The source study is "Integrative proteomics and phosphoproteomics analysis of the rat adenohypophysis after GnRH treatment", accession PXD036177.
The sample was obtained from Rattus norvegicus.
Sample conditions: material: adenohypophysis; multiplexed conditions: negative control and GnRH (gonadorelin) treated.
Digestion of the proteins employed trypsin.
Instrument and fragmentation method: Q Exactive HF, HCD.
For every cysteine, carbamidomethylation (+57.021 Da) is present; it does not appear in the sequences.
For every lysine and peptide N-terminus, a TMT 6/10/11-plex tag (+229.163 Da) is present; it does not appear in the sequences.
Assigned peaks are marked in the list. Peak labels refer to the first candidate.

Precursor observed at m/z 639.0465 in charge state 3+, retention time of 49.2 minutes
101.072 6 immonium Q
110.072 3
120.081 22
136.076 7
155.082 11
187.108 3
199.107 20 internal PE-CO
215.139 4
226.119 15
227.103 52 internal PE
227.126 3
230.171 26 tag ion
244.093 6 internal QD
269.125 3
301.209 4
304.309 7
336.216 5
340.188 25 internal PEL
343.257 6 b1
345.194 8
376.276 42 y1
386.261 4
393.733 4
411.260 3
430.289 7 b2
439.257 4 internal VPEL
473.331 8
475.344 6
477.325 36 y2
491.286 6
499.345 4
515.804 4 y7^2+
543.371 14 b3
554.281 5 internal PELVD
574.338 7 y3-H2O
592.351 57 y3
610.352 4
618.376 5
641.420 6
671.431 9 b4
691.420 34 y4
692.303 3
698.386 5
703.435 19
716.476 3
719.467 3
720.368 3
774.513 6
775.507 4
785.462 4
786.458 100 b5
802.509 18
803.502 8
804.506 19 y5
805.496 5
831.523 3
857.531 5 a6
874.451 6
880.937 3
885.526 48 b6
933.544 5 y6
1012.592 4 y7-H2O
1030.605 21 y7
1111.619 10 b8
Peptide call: LSLQDVPELVDTK, 99%
Elemental formula: C80[13C]8H149N17[15N]2O27; Calculated monoisotopic mass: 1914.1079 Da; Matched intensity: 71%; Backbone bonds with an ion: 12 of 12; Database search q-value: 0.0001; Species: Rattus norvegicus; Observed mass: 1914.118 Da